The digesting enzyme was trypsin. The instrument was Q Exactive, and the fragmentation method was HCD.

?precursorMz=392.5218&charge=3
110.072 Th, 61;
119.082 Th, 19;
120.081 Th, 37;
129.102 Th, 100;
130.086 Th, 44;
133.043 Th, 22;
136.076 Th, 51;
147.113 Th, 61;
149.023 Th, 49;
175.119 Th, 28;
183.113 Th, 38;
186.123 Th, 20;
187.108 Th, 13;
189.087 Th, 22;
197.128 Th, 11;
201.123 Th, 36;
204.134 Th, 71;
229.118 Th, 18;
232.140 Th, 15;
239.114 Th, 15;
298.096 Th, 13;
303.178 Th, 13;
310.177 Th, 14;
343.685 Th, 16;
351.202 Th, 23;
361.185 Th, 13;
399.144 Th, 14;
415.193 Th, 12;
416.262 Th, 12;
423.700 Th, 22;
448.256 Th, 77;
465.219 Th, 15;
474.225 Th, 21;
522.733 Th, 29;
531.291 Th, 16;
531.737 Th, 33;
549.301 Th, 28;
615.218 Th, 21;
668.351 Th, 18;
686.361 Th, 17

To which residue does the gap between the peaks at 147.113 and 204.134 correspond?
gap=57.021; residue=glycine (G); residue mass=57.021

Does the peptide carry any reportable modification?
Yes, it carries carbamidomethylation on C4.

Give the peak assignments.
129.102: y1-H2O, 448.256: y4, 204.134: y2, 110.072: imm(H), 147.113: y1, 130.086: y1-NH3, 120.081: imm(F), 201.123: a2, 531.737: y9(2+), 522.733: y9-H2O(2+), 549.301: y5, 351.202: y3, 133.043: imm(C(cam)), 423.700: y7(2+), 474.225: y8(2+), 186.123: y2-H2O, 668.351: y6-H2O, 229.118: b2, 686.361: y6, 531.291: y5-H2O, 343.685: y6(2+), 465.219: y8-H2O(2+), 239.114: internal HT, 399.144: internal TC[+57.0215]H, 187.108: y2-NH3, 298.096: internal C[+57.0215]H

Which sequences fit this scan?
LDTC[+57.0215]HTPFGK
Probability correct: 99%
Next best: none

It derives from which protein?
DNA mismatch repair protein Msh6 (Msh6, P54276), residues 759 to 768.

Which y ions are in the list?
y1, y2, y3, y4, y5, y6, y7, y8 and y9.

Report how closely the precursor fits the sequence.
Error in ppm: -0.4 (calculated m/z 392.5220).

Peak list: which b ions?
b2.